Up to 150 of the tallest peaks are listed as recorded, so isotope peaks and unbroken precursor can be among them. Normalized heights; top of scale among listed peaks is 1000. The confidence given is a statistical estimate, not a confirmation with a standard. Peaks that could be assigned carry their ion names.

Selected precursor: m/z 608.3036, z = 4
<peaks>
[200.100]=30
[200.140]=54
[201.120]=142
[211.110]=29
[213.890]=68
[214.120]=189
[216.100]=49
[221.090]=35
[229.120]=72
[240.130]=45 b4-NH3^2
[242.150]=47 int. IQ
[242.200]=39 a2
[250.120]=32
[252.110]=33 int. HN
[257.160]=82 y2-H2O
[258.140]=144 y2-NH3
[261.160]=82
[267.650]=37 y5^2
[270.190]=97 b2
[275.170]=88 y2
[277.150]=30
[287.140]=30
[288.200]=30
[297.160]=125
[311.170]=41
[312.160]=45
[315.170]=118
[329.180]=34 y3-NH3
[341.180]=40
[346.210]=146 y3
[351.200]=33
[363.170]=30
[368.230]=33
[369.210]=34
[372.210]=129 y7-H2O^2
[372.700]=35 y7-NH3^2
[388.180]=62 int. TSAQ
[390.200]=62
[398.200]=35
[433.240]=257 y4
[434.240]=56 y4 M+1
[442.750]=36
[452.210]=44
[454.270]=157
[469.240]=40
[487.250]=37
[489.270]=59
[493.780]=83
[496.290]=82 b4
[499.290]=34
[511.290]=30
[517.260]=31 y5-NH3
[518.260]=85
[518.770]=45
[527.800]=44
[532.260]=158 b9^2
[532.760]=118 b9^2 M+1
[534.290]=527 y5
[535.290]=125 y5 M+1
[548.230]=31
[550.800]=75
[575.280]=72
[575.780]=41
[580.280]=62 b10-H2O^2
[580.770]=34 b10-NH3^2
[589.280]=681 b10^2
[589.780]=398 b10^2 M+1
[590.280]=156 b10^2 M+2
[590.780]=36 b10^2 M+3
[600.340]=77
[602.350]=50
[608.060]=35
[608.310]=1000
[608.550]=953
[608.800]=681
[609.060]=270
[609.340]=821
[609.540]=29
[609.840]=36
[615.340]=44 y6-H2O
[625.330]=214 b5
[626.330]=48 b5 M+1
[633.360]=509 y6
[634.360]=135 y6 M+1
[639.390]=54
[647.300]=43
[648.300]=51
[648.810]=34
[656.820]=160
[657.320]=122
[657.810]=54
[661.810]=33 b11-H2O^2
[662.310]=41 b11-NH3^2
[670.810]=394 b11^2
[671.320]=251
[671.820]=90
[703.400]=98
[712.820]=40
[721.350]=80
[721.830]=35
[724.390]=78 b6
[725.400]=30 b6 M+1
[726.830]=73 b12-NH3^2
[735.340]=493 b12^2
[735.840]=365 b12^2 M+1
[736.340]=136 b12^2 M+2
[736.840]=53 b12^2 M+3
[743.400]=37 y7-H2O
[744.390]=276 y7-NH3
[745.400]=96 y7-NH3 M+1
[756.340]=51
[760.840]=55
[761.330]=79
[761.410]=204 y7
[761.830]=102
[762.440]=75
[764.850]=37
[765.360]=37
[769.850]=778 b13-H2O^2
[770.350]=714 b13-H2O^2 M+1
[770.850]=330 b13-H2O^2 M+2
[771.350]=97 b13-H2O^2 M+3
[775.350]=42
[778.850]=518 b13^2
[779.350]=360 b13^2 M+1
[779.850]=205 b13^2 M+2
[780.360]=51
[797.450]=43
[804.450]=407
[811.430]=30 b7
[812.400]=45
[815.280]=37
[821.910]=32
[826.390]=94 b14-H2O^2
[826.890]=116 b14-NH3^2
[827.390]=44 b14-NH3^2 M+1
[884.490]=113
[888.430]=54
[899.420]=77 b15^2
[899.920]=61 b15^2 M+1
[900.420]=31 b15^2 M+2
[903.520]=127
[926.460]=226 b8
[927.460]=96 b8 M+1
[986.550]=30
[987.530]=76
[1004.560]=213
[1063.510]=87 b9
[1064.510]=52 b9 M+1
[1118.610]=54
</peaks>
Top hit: RIPEEVSDHNYESIQVTSAQK
ID confidence: 0.99
Formula: C103H164N30O38
Monoisotopic mass: 2429.1823 Da
Protein match: Delta(3,5)-Delta(2,4)-dienoyl-CoA isomerase, mitochondrial (Ech1, Q62651)
Neutral mass: 2429.185 Da
Order taken from the database: R1-I2, P3-E4, Q20-K21

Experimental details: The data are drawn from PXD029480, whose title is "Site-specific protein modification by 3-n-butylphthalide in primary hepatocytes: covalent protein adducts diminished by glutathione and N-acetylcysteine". The sample was prepared from Rattus norvegicus. The study compares the hepatotoxicity of 3-n-butylphthalide and its major metabolites in primary human and rat hepatocytes, and maps covalent protein adducts formed by the reactive metabolite 3-OH-NBP. It also tests whether glutathione or N-acetylcysteine reduces these adducts. The single deposited run appears to be a control sample from rat hepatocytes. Digestion enzyme: trypsin. Data acquired on Q Exactive HF-X.